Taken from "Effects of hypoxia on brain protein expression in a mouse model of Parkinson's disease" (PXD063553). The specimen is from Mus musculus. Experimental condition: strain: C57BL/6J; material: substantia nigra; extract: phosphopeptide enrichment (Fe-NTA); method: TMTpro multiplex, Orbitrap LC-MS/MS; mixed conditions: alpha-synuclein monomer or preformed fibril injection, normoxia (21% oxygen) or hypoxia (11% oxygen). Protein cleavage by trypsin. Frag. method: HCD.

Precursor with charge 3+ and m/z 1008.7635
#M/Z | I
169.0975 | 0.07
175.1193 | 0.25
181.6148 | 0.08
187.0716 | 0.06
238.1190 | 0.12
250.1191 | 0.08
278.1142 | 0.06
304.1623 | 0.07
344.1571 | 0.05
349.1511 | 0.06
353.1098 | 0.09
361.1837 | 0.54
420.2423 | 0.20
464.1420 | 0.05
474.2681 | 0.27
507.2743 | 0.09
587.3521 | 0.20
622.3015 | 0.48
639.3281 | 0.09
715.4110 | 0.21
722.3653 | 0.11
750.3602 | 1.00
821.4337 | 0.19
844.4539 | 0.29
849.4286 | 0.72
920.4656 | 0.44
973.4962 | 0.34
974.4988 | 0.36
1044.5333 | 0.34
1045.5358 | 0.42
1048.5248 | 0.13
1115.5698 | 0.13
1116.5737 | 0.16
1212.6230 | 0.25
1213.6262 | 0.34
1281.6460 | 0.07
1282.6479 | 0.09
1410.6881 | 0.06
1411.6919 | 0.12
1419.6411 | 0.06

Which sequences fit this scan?
1. [TMTpro]-DSDQVAQS[Phospho]DGEES[Phospho]PAAEEQLLGER 0.99

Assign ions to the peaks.
750.3602 is b4; 849.4286 is b5; 361.1837 is y3; 622.3015 is b3; 920.4656 is b6; 1045.5358 is y9 isotope; 974.4988 is y8 isotope; 1044.5333 is y9; 973.4962 is y8; 1213.6262 is y11 isotope; 844.4539 is y7; 474.2681 is y4; 175.1193 is y1; 1212.6230 is y11; 715.4110 is y6; 587.3521 is y5; 420.2423 is b1; 821.4337 is a5; 1116.5737 is y10 isotope; 1048.5248 is b7; 1115.5698 is y10; 722.3653 is a4; 1282.6479 is y12-H3PO4 isotope; 507.2743 is b2; 1281.6460 is y12-H3PO4; 304.1623 is y2; 169.0975 is int PA; 1410.6881 is y13-H3PO4; 187.0716 is int GE; 344.1571 is y3-NH3

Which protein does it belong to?
Protein transport protein Sec31A (Sec31a, Q3UPL0), residues 519 to 542.

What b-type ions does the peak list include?
b1, b2, b3, b4, b5, b6 and b7.

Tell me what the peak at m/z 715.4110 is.
At m/z 715.4110: y6, corresponding to the last 6 residues (QLLGER), charge 1+.

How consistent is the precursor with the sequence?
m/z (calc) = 1008.7608; error = +2.6 ppm.